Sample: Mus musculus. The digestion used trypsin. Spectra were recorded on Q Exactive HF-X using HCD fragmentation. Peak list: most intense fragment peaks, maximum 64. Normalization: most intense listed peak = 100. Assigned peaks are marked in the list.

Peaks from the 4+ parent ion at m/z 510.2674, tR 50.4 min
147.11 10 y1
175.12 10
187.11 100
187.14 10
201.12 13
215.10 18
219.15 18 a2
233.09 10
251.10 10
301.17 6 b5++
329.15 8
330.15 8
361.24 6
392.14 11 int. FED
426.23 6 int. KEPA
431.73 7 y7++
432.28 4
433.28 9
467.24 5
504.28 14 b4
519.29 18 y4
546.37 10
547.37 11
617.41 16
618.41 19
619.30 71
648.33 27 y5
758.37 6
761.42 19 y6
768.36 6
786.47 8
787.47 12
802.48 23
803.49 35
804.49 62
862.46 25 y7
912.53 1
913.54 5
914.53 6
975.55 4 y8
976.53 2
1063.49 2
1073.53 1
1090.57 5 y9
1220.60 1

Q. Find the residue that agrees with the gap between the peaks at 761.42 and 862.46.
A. Gap of 101.04 observed, consistent with residue mass 101.05 for threonine (T).

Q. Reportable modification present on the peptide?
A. No, nothing to report.

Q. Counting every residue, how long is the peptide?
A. The peptide is 17 residues long.

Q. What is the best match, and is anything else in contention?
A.
1. FVKEPAFEDITLESERK | 99%

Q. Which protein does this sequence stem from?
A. Pre-mRNA-processing factor 40 homolog A (Prpf40a, Q9R1C7), residues 770 to 786.